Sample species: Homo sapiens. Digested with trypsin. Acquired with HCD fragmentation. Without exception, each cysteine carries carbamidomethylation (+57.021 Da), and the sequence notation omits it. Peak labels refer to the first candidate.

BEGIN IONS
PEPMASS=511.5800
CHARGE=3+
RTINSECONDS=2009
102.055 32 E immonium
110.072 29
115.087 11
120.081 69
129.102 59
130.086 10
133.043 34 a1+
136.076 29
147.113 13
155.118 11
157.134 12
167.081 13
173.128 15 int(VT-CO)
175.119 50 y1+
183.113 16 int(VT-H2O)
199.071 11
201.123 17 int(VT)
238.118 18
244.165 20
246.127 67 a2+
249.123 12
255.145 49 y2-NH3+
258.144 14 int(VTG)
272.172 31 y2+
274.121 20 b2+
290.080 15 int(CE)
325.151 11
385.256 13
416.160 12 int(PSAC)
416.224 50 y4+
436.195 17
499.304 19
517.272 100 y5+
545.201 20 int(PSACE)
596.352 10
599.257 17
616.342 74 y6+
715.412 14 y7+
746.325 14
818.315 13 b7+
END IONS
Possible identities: {"CLPSACEVVTGSPR": 0.99}
Formula: C62H105N19O22S2 | Theoretical neutral mass: 1531.7123 Da | Protein: von Willebrand factor (VWF, P04275) | Species: Homo sapiens | Neutral mass: 1531.718 Da | Residues whose order the peaks leave open: C1-L2, P3-E7, G11-S12